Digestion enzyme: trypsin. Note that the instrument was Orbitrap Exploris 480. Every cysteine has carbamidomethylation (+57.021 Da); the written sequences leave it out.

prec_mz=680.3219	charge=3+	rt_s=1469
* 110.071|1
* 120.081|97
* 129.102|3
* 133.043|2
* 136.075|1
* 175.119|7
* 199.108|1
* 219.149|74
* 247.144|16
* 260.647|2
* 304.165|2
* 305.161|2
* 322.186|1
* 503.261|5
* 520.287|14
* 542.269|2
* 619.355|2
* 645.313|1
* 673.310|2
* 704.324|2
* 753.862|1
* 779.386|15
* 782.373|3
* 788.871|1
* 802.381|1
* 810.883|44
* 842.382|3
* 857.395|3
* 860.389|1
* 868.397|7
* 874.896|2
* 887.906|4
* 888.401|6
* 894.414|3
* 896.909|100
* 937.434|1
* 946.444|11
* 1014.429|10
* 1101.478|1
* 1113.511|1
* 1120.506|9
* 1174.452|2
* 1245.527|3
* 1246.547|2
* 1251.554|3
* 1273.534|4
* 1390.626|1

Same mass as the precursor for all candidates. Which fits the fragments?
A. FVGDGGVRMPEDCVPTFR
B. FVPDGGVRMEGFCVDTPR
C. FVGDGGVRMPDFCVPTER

Best fit: A
The number of matched b and y ions is 18 for A, 5 for B and 12 for C.

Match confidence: secure
Annotation: {"120.081": "Imm-F", "133.043": "Imm-C(cam)", "175.119": "y_1", "199.108": "int. PT", "219.149": "a_2", "247.144": "b_2", "260.647": "y_4++", "304.165": "b_3", "305.161": "y_2-NH3", "322.186": "y_2", "503.261": "y_4-NH3", "520.287": "y_4", "619.355": "y_5", "704.324": "y_11++", "753.862": "y_12++", "779.386": "y_6", "782.373": "y_13++", "810.883": "y_14++", "868.397": "y_15++", "887.906": "y_16-H2O++", "888.401": "y_16-NH3++", "894.414": "y_7", "896.909": "y_16++", "937.434": "y_17-H2O++", "946.444": "y_17++", "1120.506": "y_9", "1251.554": "y_10", "1390.626": "y_11-NH3"}